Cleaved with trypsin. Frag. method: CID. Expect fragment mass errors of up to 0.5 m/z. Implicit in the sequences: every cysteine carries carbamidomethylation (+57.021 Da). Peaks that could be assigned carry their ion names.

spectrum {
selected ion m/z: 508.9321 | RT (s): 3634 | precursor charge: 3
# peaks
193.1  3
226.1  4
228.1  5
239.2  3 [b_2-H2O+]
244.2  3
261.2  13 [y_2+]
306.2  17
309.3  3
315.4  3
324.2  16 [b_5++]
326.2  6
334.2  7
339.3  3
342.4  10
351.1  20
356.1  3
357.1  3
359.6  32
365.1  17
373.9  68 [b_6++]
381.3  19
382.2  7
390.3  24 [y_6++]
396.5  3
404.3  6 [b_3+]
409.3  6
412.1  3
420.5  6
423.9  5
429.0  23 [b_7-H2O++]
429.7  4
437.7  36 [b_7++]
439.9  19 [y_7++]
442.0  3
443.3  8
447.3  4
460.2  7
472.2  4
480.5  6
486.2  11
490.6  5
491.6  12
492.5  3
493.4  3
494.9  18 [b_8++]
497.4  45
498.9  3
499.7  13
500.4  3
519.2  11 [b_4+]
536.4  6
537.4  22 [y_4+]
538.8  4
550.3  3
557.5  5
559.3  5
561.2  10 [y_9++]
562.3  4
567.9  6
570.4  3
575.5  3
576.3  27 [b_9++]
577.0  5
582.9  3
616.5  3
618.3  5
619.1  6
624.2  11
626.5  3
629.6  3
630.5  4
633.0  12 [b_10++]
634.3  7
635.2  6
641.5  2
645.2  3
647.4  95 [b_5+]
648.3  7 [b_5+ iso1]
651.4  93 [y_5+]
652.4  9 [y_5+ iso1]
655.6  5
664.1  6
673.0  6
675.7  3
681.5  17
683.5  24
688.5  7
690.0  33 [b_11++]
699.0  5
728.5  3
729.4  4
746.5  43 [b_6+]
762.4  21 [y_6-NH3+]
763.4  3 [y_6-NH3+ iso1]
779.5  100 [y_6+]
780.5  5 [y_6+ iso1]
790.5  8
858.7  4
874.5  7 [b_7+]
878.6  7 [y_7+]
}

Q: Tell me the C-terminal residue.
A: The residue is lysine (K).

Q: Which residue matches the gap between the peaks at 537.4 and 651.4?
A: A gap of 114.0 fits asparagine (N), residue mass 114.0.

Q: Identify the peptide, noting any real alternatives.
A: KQFDQVQNYINK
Match probability: 0.99

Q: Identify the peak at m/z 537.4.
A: At m/z 537.4: y_4+, corresponding to the last 4 residues (YINK), charge 1+.

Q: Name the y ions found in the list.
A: y2, y4, y5, y6, y7 and y9.

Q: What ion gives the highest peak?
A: m/z 779.5 corresponds to y_6+, i.e. the last 6 residues (QNYINK), charge 1+.